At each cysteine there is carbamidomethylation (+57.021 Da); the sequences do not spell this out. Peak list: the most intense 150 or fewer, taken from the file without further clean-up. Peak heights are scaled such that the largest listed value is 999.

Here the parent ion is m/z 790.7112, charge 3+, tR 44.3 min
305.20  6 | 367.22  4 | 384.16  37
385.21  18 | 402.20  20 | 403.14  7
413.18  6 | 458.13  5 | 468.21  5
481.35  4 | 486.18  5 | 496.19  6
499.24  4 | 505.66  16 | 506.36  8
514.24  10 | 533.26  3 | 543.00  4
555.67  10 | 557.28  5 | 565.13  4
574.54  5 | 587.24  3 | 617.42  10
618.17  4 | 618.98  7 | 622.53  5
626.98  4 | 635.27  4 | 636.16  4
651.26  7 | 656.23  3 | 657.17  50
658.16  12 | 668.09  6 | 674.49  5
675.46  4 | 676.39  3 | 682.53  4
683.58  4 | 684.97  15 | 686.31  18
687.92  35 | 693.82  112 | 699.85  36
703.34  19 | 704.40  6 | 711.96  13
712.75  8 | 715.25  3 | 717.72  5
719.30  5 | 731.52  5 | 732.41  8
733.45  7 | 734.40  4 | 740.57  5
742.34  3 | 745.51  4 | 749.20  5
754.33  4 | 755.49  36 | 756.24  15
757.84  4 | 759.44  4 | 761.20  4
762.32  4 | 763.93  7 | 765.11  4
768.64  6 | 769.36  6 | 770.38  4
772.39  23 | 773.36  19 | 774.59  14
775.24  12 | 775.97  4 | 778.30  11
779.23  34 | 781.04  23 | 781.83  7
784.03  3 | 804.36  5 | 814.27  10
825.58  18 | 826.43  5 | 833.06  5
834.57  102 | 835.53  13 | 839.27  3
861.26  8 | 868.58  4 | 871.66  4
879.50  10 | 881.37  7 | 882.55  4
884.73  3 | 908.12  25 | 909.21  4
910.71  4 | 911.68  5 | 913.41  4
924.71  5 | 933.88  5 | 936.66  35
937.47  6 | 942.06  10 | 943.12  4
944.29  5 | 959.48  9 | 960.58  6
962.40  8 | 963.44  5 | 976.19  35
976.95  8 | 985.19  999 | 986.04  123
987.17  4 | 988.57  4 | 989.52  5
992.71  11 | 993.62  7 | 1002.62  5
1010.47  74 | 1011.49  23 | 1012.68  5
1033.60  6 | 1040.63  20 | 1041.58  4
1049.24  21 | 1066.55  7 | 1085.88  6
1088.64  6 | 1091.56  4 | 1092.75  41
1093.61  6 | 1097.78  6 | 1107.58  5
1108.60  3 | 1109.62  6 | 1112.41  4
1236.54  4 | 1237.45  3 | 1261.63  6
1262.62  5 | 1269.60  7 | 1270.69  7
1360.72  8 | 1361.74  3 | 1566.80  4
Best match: WSQPGFTPTVCVPVQHEDASK
Certainty: almost certain, 99%
Runners-up: nothing close
Elemental formula: C105H156N28O33S
Calculated mass: 2369.1110 Da
Explained intensity: 58%
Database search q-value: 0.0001
Organism: Chlamydomonas reinhardtii
Neutral mass: 2369.112 Da
Residues whose order the peaks leave open: T7-V12, P13-V14, Q15-K21
Fragment annotation: 384.16 b3-18 | 657.17 y18^3 | 693.82 y19-18^3 | 699.85 y19^3 | 779.23 b14^2 | 834.57 y15^2 | 908.12 y16^2 | 936.66 y17^2 | 985.19 y18^2 | 1010.47 y9 | 1011.49 y9+i | 1049.24 y19^2 | 1092.75 y20^2

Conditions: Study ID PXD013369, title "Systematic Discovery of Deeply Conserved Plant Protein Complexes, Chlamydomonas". Sample from Chlamydomonas reinhardtii. The sample: run type: fraction series; material: whole cells; fraction: 50. Proteolytic enzyme: trypsin. Precursors were fragmented using CID. Expect fragment mass errors of up to 0.5 m/z.